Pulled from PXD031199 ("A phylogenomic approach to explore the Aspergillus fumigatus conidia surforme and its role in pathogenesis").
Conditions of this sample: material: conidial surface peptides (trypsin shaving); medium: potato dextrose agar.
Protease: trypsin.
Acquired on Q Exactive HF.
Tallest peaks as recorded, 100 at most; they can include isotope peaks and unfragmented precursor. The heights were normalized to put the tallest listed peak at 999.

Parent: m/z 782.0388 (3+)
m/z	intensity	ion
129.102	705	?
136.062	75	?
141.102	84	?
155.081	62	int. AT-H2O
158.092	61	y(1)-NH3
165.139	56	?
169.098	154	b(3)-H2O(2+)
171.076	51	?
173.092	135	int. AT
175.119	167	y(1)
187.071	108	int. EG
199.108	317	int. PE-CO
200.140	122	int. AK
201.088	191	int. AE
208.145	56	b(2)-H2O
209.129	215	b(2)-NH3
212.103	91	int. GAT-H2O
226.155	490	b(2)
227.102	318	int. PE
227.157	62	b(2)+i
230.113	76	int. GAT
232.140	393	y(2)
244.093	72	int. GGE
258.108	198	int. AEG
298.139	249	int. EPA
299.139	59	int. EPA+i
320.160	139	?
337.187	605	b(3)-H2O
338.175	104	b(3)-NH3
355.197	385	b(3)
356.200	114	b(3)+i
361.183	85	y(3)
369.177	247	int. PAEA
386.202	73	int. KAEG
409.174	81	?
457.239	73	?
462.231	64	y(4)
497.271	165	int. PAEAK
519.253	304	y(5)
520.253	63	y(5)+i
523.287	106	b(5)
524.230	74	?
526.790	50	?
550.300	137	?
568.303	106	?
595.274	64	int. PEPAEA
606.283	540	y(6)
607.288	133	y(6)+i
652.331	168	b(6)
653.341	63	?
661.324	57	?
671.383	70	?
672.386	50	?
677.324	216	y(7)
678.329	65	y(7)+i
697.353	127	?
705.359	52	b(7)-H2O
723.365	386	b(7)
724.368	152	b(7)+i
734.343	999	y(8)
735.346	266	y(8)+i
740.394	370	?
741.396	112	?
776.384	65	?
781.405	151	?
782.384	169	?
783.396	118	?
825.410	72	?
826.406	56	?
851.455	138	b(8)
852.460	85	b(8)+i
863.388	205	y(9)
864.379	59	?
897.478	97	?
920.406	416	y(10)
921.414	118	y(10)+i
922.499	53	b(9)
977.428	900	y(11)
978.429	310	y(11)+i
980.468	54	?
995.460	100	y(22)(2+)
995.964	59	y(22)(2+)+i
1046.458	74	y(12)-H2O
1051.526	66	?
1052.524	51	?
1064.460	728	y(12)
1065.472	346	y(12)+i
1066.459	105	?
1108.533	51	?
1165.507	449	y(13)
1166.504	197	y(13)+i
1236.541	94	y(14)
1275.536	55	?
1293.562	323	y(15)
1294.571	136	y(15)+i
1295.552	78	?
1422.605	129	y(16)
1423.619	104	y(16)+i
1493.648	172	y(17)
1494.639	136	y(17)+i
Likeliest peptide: KPEPAEAKAEGATSGGEGASGTEGR
Probability: 99%
Chemical formula: C94H154N30O40 | Theoretical neutral mass: 2343.0939 Da | Precursor error: +0.3 ppm | Bond coverage: 22 of 24 | Source protein: 28 kDa ribonucleoprotein, chloroplastic (ALT_6542, A0AAN4PS04) | Location: 119-143